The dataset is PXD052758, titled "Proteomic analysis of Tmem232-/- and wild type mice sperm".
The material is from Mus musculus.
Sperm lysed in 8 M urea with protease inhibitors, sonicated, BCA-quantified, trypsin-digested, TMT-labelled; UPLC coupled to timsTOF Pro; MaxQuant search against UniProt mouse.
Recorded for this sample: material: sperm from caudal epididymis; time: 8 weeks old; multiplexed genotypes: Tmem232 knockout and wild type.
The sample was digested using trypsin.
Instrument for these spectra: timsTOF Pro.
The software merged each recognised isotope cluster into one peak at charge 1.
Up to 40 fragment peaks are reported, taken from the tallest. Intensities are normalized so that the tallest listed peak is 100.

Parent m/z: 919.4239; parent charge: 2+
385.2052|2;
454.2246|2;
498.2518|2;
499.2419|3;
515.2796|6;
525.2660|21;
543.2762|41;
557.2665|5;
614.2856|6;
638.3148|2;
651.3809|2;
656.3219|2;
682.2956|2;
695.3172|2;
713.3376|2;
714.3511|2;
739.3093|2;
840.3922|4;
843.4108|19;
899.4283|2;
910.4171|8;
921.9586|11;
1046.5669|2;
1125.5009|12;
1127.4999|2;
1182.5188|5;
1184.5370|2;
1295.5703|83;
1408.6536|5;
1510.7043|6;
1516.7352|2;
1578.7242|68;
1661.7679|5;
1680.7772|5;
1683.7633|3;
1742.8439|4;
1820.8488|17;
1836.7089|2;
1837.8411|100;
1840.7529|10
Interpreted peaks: {"557.2665": "y5", "614.2856": "y6 +G", "1125.5009": "y11", "1182.5188": "y12 +G", "1295.5703": "y13 +P[+15.9949]", "1408.6536": "y14 +L", "1578.7242": "y16 +P[+15.9949]G", "840.3922": "y17^2 +T", "543.2762": "b6", "656.3219": "b7 +P[+15.9949]", "713.3376": "b8 +G", "1661.7679": "y17-H2O", "525.2660": "b6-H2O", "638.3148": "b7-H2O", "515.2796": "a6", "910.4171": "precursor-H2O^2", "1837.8411": "precursor", "385.2052": "int(TP[+15.9949]GL)"}
Putative peptide: TGTP[+15.9949]GLP[+15.9949]GPP[+15.9949]GPM[+15.9949]GPP[+15.9949]GDR
Estimated confidence: outside chance, 20%
Competing matches: TGTP[+15.9949]GLP[+15.9949]GP[+15.9949]P[+15.9949]GPMGPP[+15.9949]GDR - outside chance, 5%; TGTP[+15.9949]GLP[+15.9949]GPP[+15.9949]GP[+15.9949]MGPP[+15.9949]GDR - outside chance, 5%; something else - favoured, 70%
The site of the modification is ambiguous.